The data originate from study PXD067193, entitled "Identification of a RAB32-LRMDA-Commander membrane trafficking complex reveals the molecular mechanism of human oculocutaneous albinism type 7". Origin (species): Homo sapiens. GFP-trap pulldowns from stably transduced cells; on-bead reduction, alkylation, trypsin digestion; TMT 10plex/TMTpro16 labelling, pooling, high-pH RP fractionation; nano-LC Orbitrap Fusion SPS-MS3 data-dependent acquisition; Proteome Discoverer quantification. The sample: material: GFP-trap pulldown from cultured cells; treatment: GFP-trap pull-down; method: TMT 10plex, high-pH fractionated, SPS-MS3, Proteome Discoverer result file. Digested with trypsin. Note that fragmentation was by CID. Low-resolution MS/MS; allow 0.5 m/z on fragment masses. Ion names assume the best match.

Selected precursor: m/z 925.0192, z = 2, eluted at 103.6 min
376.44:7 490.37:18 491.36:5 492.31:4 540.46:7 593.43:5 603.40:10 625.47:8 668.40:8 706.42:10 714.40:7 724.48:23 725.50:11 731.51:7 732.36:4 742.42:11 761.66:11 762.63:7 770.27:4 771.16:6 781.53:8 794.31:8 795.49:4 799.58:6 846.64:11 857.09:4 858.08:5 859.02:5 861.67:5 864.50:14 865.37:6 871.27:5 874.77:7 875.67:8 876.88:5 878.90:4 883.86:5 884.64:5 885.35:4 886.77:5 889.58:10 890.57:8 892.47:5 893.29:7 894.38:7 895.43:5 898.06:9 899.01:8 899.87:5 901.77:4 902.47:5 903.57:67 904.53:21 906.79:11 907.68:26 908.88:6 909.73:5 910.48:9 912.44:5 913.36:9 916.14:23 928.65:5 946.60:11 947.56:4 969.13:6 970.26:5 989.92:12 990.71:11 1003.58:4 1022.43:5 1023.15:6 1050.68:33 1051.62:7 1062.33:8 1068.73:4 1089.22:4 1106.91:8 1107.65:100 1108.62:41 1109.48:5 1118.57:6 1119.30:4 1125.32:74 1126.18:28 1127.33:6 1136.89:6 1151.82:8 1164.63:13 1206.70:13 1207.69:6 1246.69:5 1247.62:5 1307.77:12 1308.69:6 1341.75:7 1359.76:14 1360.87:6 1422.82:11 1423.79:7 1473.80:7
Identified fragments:
* 376.44 = y1
* 490.37 = y2
* 603.40 = y3
* 731.51 = y4
* 846.64 = y5
* 903.57 = y6
* 1050.68 = y7
* 1107.65 = y8
* 1206.70 = y9
* 1307.77 = y10
* 1422.82 = y11
* 761.66 = y12^2
* 742.42 = b7
* 799.58 = b8
* 946.60 = b9
* 1003.58 = b10
* 1118.57 = b11
* 1246.69 = b12
* 1359.76 = b13
* 1473.80 = b14
* 625.47 = b6-H2O
* 724.48 = b7-H2O
* 781.53 = b8-H2O
* 928.65 = b9-H2O
* 1341.75 = b13-H2O
* 916.14 = precursor-H2O^2
* 491.36 = y2 13C
* 725.50 = b7-H2O 13C
* 732.36 = y4 13C
* 904.53 = y6 13C
* 947.56 = b9 13C
* 1051.62 = y7 13C
* 1108.62 = y8 13C
* 1207.69 = y9 13C
* 1308.69 = y10 13C
* 1360.87 = b13 13C
* 1423.79 = y11 13C
Proposed sequence: LTIVDTVGFGDQINK[TMT6plex]
Match confidence: 99%
Lower-ranked matches: -
Precursor error: +2.3 ppm
Intensity explained: 52%
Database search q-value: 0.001
Taxon: Homo sapiens